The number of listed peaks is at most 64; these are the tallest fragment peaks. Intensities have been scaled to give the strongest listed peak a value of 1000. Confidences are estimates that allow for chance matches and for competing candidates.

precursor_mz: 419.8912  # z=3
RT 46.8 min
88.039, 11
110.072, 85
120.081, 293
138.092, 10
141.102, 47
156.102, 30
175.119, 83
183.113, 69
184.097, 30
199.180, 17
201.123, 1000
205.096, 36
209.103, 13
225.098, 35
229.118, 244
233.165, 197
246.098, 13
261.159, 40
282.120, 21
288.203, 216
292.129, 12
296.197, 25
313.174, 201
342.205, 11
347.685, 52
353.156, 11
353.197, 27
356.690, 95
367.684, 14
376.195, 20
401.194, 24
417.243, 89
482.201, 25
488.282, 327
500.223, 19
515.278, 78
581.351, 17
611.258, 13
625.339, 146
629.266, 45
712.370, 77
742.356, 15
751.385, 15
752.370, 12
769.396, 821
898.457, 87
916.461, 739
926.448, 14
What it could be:
1) DLIFGSHAELR - 99%
Precursor mass error: +0.3 ppm; Cleavages seen: 9 of 10; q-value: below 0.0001; Protein match: Catalase-peroxidase (katG, A0A8S8ZXI8); Location: 660-670; Protein's organism: Sordaria macrospora; Specificity: one end was not made by the enzyme
Matched peaks: 88.039 -> a(1) | 110.072 -> immonium H | 120.081 -> immonium F | 175.119 -> y(1) | 201.123 -> a(2) | 205.096 -> FG internal | 209.103 -> HA internal | 225.098 -> SH internal | 229.118 -> b(2) | 233.165 -> IF-CO internal | 261.159 -> IF internal | 282.120 -> GSH internal | 288.203 -> y(2) | 292.129 -> FGS internal | 313.174 -> y(5)++ | 342.205 -> b(3) | 347.685 -> y(6)-H2O++ | 353.156 -> GSHA internal | 356.690 -> y(6)++ | 376.195 -> y(7)-H2O++ | 417.243 -> y(3) | 488.282 -> y(4) | 515.278 -> y(9)++ | 625.339 -> y(5) | 712.370 -> y(6) | 751.385 -> y(7)-H2O | 752.370 -> b(7)-H2O | 769.396 -> y(7) | 898.457 -> y(8)-H2O | 916.461 -> y(8)

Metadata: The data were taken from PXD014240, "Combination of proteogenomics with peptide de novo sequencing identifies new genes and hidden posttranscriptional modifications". This sample is of Sordaria macrospora origin. Sample details: strain: R19027 (wild type); genotype: wild type; genome: PRJNA391581; material: mycelium; time: 7 days; medium: BMM liquid medium; method: trypsin digestion, pH 8. The protein sample was treated with trypsin for digestion.